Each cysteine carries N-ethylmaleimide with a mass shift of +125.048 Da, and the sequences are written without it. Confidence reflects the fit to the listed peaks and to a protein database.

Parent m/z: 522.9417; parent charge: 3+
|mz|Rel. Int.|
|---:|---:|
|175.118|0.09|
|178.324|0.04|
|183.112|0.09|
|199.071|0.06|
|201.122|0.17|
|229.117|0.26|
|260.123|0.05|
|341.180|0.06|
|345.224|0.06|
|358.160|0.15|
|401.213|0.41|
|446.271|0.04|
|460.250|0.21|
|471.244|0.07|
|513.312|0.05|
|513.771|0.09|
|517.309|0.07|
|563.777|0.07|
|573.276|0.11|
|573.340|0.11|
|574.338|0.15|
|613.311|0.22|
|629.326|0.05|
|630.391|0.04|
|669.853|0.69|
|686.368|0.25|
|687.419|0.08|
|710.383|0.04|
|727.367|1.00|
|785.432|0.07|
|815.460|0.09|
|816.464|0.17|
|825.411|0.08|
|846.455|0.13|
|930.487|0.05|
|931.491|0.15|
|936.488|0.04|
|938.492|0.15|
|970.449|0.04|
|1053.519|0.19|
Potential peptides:
- IDIVRPEDLDPER (0.99)
Mods: none
Formula: C67H111N19O24
Error: -1.1 ppm
Backbone bonds with an ion: 8 of 12
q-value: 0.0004
Residues whose order the peaks leave open: P6-D8, L9-D10, P11-E12
What each peak is: {"y1": 175.118, "a2": 201.122, "b2": 229.117, "int EDL": 358.160, "y3": 401.213, "y9(2+)": 563.777, "y10(2+)": 613.311, "y5": 629.326, "y11(2+)": 669.853, "y12(2+)": 727.367, "b8": 938.492, "y8": 970.449}

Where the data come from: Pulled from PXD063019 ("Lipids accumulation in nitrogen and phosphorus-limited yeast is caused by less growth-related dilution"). Species in the dataset: Yarrowia lipolytica and Rhodotorula toruloides. Cryomilled cells lysed in SDS, reduced, NEM-alkylated, methanol-chloroform precipitated, UPS2 spiked, LysC/trypsin digested, medium-pH reverse-phase fractionated into 24 fractions; label-free DDA on nLC-1200 with Orbitrap Fusion Lumos, 90-min gradient. enzyme=trypsin. Fragmentation mode: HCD.